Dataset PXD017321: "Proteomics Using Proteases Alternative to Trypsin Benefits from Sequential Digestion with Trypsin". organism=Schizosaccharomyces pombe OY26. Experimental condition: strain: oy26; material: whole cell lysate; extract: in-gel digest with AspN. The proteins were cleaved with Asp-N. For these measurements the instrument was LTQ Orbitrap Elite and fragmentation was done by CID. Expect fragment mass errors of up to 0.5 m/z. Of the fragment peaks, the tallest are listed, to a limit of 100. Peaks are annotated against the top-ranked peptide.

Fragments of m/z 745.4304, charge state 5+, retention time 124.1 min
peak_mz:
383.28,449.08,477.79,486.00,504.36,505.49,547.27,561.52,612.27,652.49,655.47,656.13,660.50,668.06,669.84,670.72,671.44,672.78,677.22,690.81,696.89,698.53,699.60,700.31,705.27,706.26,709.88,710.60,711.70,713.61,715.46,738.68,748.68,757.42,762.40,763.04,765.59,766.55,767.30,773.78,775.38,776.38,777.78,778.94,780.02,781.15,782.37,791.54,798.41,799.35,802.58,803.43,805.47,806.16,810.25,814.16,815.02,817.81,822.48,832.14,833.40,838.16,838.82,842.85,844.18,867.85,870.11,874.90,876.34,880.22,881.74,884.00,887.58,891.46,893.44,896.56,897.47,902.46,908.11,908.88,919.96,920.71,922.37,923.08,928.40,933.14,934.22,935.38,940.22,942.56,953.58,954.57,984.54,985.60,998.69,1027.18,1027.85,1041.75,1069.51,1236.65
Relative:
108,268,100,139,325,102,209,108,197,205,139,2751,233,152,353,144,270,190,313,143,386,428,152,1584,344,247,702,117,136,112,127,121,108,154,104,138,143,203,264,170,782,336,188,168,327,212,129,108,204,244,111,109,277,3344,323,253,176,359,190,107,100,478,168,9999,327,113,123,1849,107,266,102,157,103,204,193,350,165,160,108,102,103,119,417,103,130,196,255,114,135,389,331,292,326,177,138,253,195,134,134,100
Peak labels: 671.44 = y6, 896.56 = y8 +PK, 953.58 = y9 +G, 656.13 = y19 3+, 504.36 = b4, 660.50 = b6 +GV, 775.38 = b7 +D, 984.54 = b9-H2O, 505.49 = b4 M+1, 776.38 = b7 M+1, 897.47 = y8 M+1, 985.60 = b9-H2O M+1
Peptide: DLKFGVDARASLLTGVDTLARAVSVTLGPKGRNVLI 90%
PTMs: none; Elemental formula: C165H284N48O49; Explained intensity: 16%; Observed mass: 3722.116 Da; Residues whose order the peaks leave open: D1-F4, G5-V6, A8-D17, T18-L27, P29-K30, G31-I36